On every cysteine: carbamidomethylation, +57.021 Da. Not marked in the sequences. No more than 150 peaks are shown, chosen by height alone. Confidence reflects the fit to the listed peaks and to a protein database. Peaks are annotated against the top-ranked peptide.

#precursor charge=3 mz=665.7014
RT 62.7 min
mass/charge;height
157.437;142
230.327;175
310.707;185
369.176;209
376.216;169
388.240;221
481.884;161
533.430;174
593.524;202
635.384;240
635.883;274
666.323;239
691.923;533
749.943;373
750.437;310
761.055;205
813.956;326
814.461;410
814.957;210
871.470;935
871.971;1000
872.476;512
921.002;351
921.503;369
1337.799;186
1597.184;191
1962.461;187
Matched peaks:
ion	m/z
b4	369.18
y3	388.24
y12++	635.38
y12++ iso1	635.88
y13++	691.92
y15++	813.96
y15++ iso1	814.46
y15++ iso2	814.96
y16++	871.47
y16++ iso1	871.97
y16++ iso2	872.48
y17++	921.00
y17++ iso1	921.50
Interpretation: GPVDEDLVLGVTLIADGRR
Confidence: 90%
Modified residues: none
Theoretical neutral mass: 1994.0797 Da
Precursor error: +1.4 ppm
Neutral mass: 1994.082 Da
Residues whose order the peaks leave open: G1-P2, E5-D6, V8-D16, G17-R19

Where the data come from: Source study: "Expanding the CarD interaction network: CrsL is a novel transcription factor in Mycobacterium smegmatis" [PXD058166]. In terms of species, the sample is from Mycolicibacterium smegmatis. The sample: material: cells; genotype: wild type (untagged); time: stationary phase (24 h); medium: Middlebrook 7H9 with 0.2% glycerol and 0.05% Tween 80; extract: anti-FLAG immunoprecipitation eluate. The sample was digested using trypsin. Acquisition details: instrument Orbitrap Fusion Lumos, fragmentation HCD.